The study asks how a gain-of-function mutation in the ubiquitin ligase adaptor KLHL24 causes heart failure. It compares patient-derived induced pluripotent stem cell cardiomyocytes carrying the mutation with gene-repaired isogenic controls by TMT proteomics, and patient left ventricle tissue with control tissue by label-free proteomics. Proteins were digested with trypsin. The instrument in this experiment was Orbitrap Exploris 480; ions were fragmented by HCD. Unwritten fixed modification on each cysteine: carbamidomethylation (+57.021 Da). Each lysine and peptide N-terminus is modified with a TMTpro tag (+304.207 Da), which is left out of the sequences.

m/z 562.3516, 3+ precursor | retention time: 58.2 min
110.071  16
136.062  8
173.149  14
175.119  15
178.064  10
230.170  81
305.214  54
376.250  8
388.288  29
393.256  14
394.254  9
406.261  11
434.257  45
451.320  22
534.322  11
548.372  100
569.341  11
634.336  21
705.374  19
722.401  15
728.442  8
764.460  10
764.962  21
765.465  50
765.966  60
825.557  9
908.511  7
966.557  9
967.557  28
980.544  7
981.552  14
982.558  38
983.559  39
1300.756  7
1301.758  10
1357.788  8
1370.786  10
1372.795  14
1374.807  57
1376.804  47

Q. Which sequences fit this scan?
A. {"EEAAKPK": 0.99}

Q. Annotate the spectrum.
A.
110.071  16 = n/a
136.062  8 = n/a
173.149  14 = n/a
175.119  15 = n/a
178.064  10 = n/a
230.170  81 = n/a
305.214  54 = cleaved tag
376.250  8 = n/a
388.288  29 = n/a
393.256  14 = n/a
394.254  9 = n/a
406.261  11 = a1+
434.257  45 = b1+
451.320  22 = y1+
534.322  11 = n/a
548.372  100 = y2+
569.341  11 = b5++
634.336  21 = b3+
705.374  19 = b4+
722.401  15 = n/a
728.442  8 = n/a
764.460  10 = n/a
764.962  21 = n/a
765.465  50 = n/a
765.966  60 = n/a
825.557  9 = n/a
908.511  7 = n/a
966.557  9 = n/a
967.557  28 = n/a
980.544  7 = n/a
981.552  14 = n/a
982.558  38 = n/a
983.559  39 = n/a
1300.756  7 = n/a
1301.758  10 = n/a
1357.788  8 = n/a
1370.786  10 = n/a
1372.795  14 = n/a
1374.807  57 = n/a
1376.804  47 = n/a